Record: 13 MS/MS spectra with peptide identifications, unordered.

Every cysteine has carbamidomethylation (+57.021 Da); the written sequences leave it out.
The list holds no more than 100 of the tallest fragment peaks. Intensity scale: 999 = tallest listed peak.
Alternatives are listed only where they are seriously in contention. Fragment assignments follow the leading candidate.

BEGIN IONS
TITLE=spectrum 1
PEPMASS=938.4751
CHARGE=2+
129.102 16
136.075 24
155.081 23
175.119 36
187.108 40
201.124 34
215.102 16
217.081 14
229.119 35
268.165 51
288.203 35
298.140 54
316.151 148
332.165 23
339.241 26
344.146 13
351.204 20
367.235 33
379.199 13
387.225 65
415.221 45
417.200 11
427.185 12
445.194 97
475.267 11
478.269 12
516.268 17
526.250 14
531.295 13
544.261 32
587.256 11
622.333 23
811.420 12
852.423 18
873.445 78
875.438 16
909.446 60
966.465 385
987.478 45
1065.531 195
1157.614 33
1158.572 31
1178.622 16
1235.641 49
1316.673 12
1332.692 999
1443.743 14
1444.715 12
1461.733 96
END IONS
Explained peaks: 1332.692 y13, 966.465 y9, 1065.531 y10, 316.151 b3, 445.194 TDVE internal, 1461.733 y14, 387.225 a4, 909.446 y8, 298.140 b3-H2O, 268.165 PGL internal, 1235.641 y12, 415.221 b4, 187.108 DV-CO internal, 175.119 y1, 229.119 VE internal, 201.124 b2, 367.235 PGLV internal, 544.261 b5, 155.081 PG internal, 622.333 y5, 852.423 y7, 516.268 a5, 215.102 DV internal, 1178.622 y11, 217.081 TD internal, 526.250 b5-H2O, 1443.743 y14-H2O, 344.146 DVE internal, 811.420 b8, 1444.715 y14-NH3, 475.267 y4
Top candidate: VTDVEPGLVGGTEFSNVR (prob. 99%)
Error: -0.9 ppm; Order taken from the database: V1-T2, T12-E13, S15-V17

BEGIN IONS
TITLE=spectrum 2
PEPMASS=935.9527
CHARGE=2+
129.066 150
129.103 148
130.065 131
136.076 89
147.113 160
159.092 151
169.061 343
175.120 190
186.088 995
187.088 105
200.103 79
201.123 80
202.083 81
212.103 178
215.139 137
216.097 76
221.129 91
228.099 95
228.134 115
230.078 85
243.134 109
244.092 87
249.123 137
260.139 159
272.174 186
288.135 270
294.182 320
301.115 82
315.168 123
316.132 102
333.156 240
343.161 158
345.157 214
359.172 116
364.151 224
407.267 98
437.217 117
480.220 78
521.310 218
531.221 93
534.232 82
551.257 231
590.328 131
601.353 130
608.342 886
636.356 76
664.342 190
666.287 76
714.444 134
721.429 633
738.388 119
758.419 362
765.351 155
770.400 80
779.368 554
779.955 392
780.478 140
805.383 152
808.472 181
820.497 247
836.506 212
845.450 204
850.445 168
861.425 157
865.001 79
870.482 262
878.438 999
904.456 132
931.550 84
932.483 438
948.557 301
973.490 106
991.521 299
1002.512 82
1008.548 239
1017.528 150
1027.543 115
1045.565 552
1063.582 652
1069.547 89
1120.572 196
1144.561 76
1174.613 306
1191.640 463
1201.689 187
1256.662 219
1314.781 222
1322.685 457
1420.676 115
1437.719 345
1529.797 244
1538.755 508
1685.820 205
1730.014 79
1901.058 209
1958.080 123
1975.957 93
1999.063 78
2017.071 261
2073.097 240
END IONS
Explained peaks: 186.088 b2, 608.342 y5, 1063.582 y9, 721.429 y6, 1045.565 y9-H2O, 1538.755 y13, 1191.640 y10, 1322.685 y11, 1437.719 y12, 169.061 b2-NH3, 294.182 y2, 1174.613 y10-NH3, 948.557 y8, 820.497 y7, 333.156 b3, 364.151 FTD internal, 521.310 y4, 1685.820 y14, 147.113 y1, 343.161 DQV internal, 129.103 y1-H2O, 590.328 y5-H2O, 315.168 ISN internal, 1420.676 y12-NH3, 187.088 b2 M+1, 316.132 b3-NH3, 407.267 y3, 531.221 b5-H2O
Top candidate: GQFTDMQDQVISNLFK (prob. 99%)
Error: -1.2 ppm; Order taken from the database: G1-Q2

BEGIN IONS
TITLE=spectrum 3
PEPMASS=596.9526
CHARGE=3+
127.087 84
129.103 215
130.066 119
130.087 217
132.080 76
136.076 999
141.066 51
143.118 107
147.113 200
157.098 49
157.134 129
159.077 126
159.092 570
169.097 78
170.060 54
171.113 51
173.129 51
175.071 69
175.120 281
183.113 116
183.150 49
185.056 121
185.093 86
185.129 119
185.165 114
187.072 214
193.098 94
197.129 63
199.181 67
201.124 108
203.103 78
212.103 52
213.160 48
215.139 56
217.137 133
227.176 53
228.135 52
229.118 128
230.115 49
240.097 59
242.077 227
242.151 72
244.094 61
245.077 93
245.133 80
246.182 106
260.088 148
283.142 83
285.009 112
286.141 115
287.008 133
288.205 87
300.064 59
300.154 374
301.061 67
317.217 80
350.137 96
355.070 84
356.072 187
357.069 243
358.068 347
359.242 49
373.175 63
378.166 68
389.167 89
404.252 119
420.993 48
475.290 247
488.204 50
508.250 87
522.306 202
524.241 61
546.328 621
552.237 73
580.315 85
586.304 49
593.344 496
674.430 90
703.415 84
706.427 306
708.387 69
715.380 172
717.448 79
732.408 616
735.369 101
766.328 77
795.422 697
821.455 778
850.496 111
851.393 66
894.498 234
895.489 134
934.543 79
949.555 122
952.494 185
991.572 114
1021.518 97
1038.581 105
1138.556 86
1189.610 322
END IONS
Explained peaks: 136.076 immonium Y, 546.328 y6, 732.408 y7, 159.092 immonium W, 475.290 y5, 130.087 y1-NH3, 129.103 y1-H2O, 147.113 y1, 952.494 y9, 715.380 y7-NH3, 404.252 y4, 286.141 VDA internal, 246.182 y2, 350.137 ADY internal, 389.167 b4, 185.093 b2-H2O, 1138.556 y11, 317.217 y3, 203.103 b2, 766.328 b7, 552.237 b5, 378.166 DYV internal, 524.241 a5, 244.094 DAG internal, 212.103 AAS-H2O internal, 230.115 AAS internal
Top candidate: TTADYVDAGYWAASAVK (prob. 99%)
Error: -0.4 ppm; Order taken from the database: A3-D4, G9-Y10

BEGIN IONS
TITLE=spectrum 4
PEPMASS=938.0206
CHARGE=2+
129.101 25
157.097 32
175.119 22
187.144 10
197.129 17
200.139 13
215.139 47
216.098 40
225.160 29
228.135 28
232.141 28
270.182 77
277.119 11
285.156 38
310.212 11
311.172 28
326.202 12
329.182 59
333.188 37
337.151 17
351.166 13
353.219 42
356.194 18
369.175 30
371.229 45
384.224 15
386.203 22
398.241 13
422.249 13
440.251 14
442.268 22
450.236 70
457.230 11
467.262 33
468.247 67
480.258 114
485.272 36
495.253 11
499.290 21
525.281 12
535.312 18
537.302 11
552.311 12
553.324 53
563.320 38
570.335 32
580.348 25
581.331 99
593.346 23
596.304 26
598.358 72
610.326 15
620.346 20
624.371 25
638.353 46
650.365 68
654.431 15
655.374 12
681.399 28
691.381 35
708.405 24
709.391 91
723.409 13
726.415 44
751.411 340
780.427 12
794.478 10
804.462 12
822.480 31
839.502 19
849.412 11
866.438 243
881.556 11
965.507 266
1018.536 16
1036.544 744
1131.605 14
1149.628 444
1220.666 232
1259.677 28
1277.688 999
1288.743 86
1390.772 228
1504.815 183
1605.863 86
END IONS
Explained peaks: 1277.688 y13, 1036.544 y10, 1149.628 y11, 751.411 y7, 965.507 y9, 866.438 y8, 1220.666 y12, 1390.772 y14, 1504.815 y15, 480.258 y4, 581.331 b6-NH3, 709.391 b8-NH3, 1605.863 y16, 270.182 b3, 598.358 b6, 650.365 y6, 468.247 b5-NH3, 329.182 LTN internal, 215.139 LT internal, 638.353 b7-NH3, 371.229 b4, 726.415 b8, 353.219 b4-H2O, 216.098 TN internal, 285.156 NLG internal, 333.188 y3, 485.272 b5, 467.262 b5-H2O, 157.097 b2, 822.480 b9-NH3, 232.141 y2, 228.135 NL internal, 311.172 LTN-H2O internal, 1259.677 y13-H2O, 129.101 a2, 580.348 b6-H2O, 708.405 b8-H2O, 593.346 y5, 442.268 LTNL internal, 175.119 y1, 386.203 TNLG internal, 839.502 b9, 356.194 NLGA internal, 197.129 LT-H2O internal, 1018.536 y10-H2O, 200.139 NL-CO internal, 655.374 b7, 849.412 y8-NH3, 187.144 LT-CO internal
Top candidate: GVLTNLGAIAVDTGIFTGR (prob. 99%)
Error: +0.3 ppm; Order taken from the database: G1-V2

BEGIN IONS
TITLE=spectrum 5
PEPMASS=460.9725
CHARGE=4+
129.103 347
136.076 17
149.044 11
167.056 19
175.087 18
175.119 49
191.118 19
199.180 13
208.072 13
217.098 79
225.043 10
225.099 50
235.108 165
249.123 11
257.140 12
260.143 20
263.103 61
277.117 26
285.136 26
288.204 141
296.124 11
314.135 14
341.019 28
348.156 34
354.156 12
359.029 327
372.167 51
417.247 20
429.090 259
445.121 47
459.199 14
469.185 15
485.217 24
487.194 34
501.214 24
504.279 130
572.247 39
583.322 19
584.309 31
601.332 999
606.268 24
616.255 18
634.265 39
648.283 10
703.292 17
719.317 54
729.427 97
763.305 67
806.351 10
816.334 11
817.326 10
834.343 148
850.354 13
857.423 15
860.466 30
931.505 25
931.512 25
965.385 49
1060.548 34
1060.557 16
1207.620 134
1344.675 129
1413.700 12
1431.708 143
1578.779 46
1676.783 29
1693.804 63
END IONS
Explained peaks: 601.332 y5, 235.108 a2, 1431.708 y12, 288.204 y2, 1207.620 y10, 504.279 y4, 1344.675 y11, 729.427 y6, 1693.804 y14, 263.103 b2, 372.167 FSH internal, 225.099 SH internal, 175.119 y1, 1578.779 y13, 634.265 b5, 1060.548 y9, 487.194 DFSH internal, 348.156 FEA internal, 584.309 y5-NH3, 860.466 y7, 1676.783 y14-NH3, 285.136 HF internal, 277.117 FE internal, 931.505 y8, 485.217 HFEA internal, 606.268 a5, 501.214 SHFE internal, 417.247 y3, 260.143 MK internal, 583.322 y5-H2O, 616.255 b5-H2O, 314.135 PSE internal, 257.140 HF-CO internal, 354.156 FSH-H2O internal, 1413.700 y12-H2O, 249.123 FE-CO internal, 296.124 PSE-H2O internal
Top candidate: FDFSHFEAMKPSEIR (prob. 99%)
Error: -0.3 ppm; Order taken from the database: none

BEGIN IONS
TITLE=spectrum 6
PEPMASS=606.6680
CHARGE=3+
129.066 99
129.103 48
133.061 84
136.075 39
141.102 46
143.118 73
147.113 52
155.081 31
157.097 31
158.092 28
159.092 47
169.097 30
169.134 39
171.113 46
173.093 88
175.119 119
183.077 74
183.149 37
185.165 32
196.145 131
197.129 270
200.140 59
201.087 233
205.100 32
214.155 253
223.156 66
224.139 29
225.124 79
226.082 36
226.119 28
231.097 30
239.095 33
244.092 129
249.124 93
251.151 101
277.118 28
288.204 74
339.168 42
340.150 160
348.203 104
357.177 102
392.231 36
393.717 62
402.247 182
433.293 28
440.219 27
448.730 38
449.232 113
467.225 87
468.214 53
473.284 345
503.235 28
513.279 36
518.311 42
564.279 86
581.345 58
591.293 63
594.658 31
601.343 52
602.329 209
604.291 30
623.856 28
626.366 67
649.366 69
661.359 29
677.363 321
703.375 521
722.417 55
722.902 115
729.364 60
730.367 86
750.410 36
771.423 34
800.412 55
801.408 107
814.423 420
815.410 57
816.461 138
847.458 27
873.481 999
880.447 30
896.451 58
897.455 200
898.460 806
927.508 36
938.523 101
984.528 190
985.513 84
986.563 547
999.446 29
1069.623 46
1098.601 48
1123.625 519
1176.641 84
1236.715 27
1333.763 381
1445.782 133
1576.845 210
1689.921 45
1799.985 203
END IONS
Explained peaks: 873.481 y9, 986.563 y10, 703.375 y7, 1123.625 y11, 814.423 b7-H2O, 1333.763 y13, 473.284 y5, 677.363 b6-H2O, 214.155 a2, 201.087 EA internal, 1576.845 y15, 602.329 y6, 984.528 b9-H2O, 402.247 y4, 340.150 b3-NH3, 816.461 y8, 244.092 DQ internal, 175.119 y1, 722.902 y14-NH3++, 348.203 PLH internal, 357.177 b3, 251.151 LH internal, 129.066 AG internal, 173.093 EA-CO internal, 467.225 b4-H2O, 564.279 b5-H2O, 985.513 b9-NH3, 225.124 b2-NH3, 183.077 EA-H2O internal, 288.204 y2, 143.118 LG-CO internal, 223.156 LH-CO internal, 815.410 b7-NH3, 468.214 b4-NH3, 1098.601 b10-NH3, 171.113 LG internal, 1689.921 y16, 518.311 PLHLG internal, 339.168 b3-H2O, 927.508 b8-H2O, 231.097 TE internal, 224.139 b2-H2O, 226.119 QP internal, 158.092 y1-NH3, 1236.715 y12
Top candidate: QIDQPLHLGITEAGGLR (prob. 99%)
Error: +1.4 ppm; Order taken from the database: none

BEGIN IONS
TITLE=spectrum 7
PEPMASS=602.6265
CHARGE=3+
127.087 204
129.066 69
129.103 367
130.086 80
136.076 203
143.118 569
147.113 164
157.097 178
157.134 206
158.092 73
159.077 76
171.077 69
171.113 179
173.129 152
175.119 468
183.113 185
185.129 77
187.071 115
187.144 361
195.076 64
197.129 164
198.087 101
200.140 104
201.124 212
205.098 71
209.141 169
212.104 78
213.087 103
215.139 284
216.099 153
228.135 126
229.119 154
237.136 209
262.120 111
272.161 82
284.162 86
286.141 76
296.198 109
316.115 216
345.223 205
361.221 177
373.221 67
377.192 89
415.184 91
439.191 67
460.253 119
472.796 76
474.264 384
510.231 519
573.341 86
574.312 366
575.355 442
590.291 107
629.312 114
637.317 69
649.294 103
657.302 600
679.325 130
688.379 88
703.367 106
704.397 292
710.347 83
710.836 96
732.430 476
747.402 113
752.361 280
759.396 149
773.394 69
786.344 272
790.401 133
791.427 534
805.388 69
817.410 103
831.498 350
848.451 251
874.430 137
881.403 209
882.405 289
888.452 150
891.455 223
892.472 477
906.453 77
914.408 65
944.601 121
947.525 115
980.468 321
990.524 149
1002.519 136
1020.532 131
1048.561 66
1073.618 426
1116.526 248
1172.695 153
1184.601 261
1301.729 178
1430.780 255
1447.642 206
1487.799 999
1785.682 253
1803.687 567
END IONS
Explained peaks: 657.302 b6, 791.427 y7, 510.231 b5, 892.472 y8, 175.119 y1, 575.355 y5, 704.397 y6, 786.344 b7, 237.136 b2, 361.221 y3, 209.141 a2, 1002.519 y9-H2O, 1020.532 y9, 629.312 a6, 158.092 y1-NH3, 439.191 b4, 914.408 b8
Top candidate: HVSDAFEQTSETISVR (prob. 99%)
Error: -0.8 ppm; Order taken from the database: H1-V2, S3-D4, T12-I13, S14-V15

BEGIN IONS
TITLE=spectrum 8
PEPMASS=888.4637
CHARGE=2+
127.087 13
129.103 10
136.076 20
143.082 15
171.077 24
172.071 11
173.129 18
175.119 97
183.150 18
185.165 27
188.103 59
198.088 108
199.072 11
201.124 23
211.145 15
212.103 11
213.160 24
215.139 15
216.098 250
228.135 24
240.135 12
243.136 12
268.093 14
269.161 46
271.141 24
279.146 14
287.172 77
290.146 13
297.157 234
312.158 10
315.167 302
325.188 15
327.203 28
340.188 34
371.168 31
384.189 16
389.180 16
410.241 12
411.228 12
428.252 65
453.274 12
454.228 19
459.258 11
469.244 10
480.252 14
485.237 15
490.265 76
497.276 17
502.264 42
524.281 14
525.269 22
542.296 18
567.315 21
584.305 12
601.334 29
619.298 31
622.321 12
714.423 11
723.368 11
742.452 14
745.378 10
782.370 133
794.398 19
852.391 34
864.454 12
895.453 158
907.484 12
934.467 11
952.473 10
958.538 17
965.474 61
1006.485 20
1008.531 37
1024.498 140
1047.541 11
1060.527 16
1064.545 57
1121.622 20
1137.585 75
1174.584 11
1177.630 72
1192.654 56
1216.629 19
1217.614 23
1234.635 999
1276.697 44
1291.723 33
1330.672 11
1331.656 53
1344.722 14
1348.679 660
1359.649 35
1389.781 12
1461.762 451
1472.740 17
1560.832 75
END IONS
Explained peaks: 1234.635 y10, 1348.679 y11, 1461.762 y12, 315.167 b3, 216.098 b2, 297.157 b3-H2O, 895.453 y7, 1024.498 y8, 782.370 y6, 198.088 b2-H2O, 175.119 y1, 287.172 a3, 490.265 y4, 1137.585 y9, 1560.832 y13, 428.252 b4, 188.103 a2, 1331.656 y11-NH3, 340.188 PLE internal, 327.203 VIN internal, 185.165 VI-CO internal, 213.160 VI internal, 228.135 IN internal, 201.124 TV internal, 1217.614 y10-NH3, 525.269 b5-NH3, 1006.485 y8-H2O, 136.076 immonium Y, 1216.629 y10-H2O, 454.228 NPLE internal, 542.296 b5, 173.129 TV-CO internal, 183.150 PL-CO internal, 215.139 LE-CO internal, 211.145 PL internal, 325.188 INP internal, 524.281 b5-H2O, 290.146 y2, 864.454 b8-NH3, 453.274 PLEI internal, 622.321 b6-NH3, 411.228 b4-NH3, 410.241 b4-H2O, 243.136 LE internal, 199.072 b2-NH3, 1330.672 y11-H2O, 212.103 NP internal, 745.378 PLEIYE internal
Top candidate: NTVINPLEIYESLDR (prob. 99%)
Error: +1.5 ppm; Order taken from the database: N1-T2, Y10-E11, S12-L13

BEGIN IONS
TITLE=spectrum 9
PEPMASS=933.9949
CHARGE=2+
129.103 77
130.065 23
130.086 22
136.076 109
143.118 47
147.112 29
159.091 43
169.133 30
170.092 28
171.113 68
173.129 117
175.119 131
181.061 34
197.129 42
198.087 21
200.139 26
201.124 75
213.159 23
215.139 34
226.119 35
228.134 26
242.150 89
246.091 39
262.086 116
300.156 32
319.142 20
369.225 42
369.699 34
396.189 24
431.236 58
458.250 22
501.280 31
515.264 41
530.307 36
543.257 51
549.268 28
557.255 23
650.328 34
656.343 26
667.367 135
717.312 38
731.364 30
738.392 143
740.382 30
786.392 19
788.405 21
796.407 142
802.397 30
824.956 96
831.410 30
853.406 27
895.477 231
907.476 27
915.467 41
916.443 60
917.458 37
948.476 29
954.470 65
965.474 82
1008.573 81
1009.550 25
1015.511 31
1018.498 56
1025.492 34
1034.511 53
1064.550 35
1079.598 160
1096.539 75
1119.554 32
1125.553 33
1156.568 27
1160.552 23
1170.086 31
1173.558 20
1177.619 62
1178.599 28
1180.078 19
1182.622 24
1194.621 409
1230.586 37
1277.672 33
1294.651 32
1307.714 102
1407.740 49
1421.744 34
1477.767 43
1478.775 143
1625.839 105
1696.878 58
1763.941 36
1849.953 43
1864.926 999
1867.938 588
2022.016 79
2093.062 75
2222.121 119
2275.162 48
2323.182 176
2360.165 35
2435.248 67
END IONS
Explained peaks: 1194.621 y10, 895.477 y7, 1079.598 y9, 1478.775 y13, 796.407 y6, 667.367 y5, 175.119 y1, 1625.839 y14, 1307.714 y11, 242.150 b3, 171.113 b2, 1696.878 y15, 431.236 y3, 543.257 b6-NH3, 143.118 a2, 530.307 y4, 1421.744 y12, 300.156 IDA internal, 656.343 b7-NH3, 1182.622 b12-H2O, 319.142 FGN internal
Top candidate: GLAFGNIDAIVEHVQQR (prob. 99%)
Error: +0.2 ppm; Order taken from the database: G1-L2, A9-I10

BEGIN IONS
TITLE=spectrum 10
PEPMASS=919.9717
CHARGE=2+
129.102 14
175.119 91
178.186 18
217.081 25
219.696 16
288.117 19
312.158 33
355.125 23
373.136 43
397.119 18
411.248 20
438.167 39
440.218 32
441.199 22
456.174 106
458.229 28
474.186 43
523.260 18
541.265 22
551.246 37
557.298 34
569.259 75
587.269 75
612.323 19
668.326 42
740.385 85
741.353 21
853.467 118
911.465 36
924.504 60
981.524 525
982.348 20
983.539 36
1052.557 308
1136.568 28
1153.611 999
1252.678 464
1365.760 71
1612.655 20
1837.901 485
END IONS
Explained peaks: 1153.611 y11, 981.524 y9, 1252.678 y12, 1052.557 y10, 853.467 y7, 456.174 b5-H2O, 175.119 y1, 740.385 y6, 569.259 b6-H2O, 587.269 b6, 1365.760 y13, 924.504 y8, 373.136 b4, 474.186 b5, 668.326 b7-H2O, 911.465 parent-NH3++, 217.081 DT internal, 355.125 b4-H2O, 411.248 y3, 612.323 y5, 288.117 ADT internal
Top candidate: EGADTLVTAGAIQSNHVR (prob. 99%)
Error: +0.3 ppm; Order taken from the database: E1-D4, S14-N15, H16-V17

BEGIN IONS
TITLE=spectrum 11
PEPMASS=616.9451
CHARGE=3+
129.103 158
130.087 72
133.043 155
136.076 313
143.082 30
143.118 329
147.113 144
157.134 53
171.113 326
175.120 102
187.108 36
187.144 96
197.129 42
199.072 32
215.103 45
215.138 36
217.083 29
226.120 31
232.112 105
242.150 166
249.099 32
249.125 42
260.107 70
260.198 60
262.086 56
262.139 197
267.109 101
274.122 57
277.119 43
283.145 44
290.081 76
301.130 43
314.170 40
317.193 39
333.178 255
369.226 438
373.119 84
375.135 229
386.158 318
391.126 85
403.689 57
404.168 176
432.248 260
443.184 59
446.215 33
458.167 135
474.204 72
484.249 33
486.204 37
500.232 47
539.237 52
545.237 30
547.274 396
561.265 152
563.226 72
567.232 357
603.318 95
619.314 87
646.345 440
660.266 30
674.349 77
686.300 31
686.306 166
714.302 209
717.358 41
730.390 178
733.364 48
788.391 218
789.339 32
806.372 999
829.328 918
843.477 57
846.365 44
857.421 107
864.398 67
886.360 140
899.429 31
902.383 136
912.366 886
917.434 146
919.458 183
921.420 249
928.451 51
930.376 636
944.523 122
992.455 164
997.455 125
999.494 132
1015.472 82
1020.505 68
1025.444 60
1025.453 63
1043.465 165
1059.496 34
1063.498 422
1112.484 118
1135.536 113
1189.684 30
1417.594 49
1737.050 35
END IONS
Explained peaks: 806.372 y7, 829.328 b6, 912.366 b7-H2O, 930.376 b7, 646.345 y6, 547.274 y5, 567.232 b4, 143.118 VA-CO internal, 171.113 VA internal, 386.158 b3-H2O, 136.076 immonium Y, 432.248 y4, 333.178 y3, 375.135 CVD internal, 714.302 b5, 262.139 y2, 919.458 y8, 404.168 b3, 686.306 a5, 1043.465 b8, 129.103 y1-H2O, 133.043 immonium C(cam), 147.113 y1, 902.383 a7, 1135.536 y10, 232.112 CV-CO internal, 267.109 b2, 187.144 TL-CO internal, 1015.472 a8, 563.226 HYFD internal, 130.087 y1-NH3, 474.204 CVDV internal, 260.107 CV internal, 1020.505 y9, 1025.444 b8-H2O, 274.122 LC internal, 403.689 y7++, 539.237 a4, 1417.594 b11, 215.103 VD internal, 301.130 HY internal, 197.129 TL-H2O internal, 314.170 VDV internal, 187.108 VD-CO internal, 215.138 TL internal, 789.339 y7-NH3, 199.072 DT-H2O internal, 249.099 b2-H2O, 217.083 DT internal
Top candidate: HEHYFDTLCVDVADK (prob. 99%)
Error: -0.7 ppm; Order taken from the database: H1-E2

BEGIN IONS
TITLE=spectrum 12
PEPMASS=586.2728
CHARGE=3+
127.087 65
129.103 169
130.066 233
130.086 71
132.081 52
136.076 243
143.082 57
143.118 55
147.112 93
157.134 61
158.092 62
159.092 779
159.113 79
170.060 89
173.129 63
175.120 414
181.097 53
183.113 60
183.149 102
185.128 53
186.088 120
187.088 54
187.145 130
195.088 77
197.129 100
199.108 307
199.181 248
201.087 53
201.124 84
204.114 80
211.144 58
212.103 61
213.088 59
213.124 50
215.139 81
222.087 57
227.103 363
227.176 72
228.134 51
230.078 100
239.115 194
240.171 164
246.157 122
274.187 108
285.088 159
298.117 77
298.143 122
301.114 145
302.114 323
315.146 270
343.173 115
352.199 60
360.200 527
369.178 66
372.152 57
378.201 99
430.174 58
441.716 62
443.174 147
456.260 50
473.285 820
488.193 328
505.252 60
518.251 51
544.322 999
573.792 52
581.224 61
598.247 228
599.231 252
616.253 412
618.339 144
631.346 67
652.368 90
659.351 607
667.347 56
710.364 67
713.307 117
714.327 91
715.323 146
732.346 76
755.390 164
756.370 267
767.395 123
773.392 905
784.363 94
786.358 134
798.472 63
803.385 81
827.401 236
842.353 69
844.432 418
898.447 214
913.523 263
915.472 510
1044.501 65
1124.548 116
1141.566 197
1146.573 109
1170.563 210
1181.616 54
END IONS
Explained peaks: 544.322 y5, 773.392 y7, 473.285 y4, 159.092 immonium W, 659.351 y6, 360.200 y3, 915.472 y9, 844.432 y8, 175.120 y1, 616.253 b4, 227.103 PE internal, 488.193 b3, 302.114 b2, 199.108 PE-CO internal, 315.146 WQ internal, 756.370 y7-NH3, 599.231 b4-NH3, 827.401 y8-NH3, 598.247 b4-H2O, 898.447 y9-NH3, 1141.566 y11, 755.390 y7-H2O, 301.114 AND internal, 298.143 PEA internal, 246.157 y2, 186.088 AN internal, 713.307 b5, 1124.548 y11-NH3, 343.173 y3-NH3, 230.078 ND internal, 842.353 b6, 369.178 PEAA internal, 1044.501 y10, 158.092 y1-NH3, 157.134 AL-CO internal, 430.174 DWQ internal, 143.082 AA internal, 372.152 AAND internal, 185.128 AL internal, 201.087 EA internal, 228.134 LN internal, 456.260 y4-NH3
Top candidate: WDWQPEAANDALNAR (prob. 99%)
Error: +0.0 ppm; Order taken from the database: W1-D2

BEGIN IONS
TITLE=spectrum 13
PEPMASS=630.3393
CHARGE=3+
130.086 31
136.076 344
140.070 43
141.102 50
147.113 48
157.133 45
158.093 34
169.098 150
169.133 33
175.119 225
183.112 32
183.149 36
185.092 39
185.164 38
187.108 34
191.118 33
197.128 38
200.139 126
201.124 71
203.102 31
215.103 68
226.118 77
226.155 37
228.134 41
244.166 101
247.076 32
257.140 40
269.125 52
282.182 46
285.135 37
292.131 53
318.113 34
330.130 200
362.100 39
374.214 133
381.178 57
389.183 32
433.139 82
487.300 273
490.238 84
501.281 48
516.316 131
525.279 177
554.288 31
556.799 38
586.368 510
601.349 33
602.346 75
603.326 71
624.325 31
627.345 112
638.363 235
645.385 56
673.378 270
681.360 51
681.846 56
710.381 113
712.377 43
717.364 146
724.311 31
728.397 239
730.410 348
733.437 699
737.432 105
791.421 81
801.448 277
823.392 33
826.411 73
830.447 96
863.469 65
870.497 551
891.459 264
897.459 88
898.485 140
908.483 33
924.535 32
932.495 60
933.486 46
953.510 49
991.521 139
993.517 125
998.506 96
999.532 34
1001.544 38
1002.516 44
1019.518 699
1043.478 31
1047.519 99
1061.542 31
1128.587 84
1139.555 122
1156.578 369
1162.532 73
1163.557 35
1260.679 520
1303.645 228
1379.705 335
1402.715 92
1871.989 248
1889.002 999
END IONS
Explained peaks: 1889.002 parent, 1019.518 b8, 733.437 y7, 870.497 y8, 586.368 y6, 1156.578 b9, 136.076 immonium Y, 487.300 y5, 891.459 b7, 728.397 b6, 1303.645 b10, 175.119 y1, 991.521 a8, 374.214 y4, 1139.555 b9-NH3, 710.381 b6-H2O, 627.345 b5, 1402.715 b11, 1128.587 a9, 863.469 a7, 158.093 y1-NH3
Top candidate: RLVEETYQHFVLAGAR (prob. 99%)
Error: +0.3 ppm; Order taken from the database: R1-E5, A13-A15

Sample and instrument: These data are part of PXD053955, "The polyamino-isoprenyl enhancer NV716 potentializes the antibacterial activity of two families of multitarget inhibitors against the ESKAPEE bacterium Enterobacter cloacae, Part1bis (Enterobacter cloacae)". The sample originates from Enterobacter cloacae. The proteins underwent trypsin digestion. Acquisition was done on Q Exactive Plus. Note that fragments of known charge are reported as if singly charged.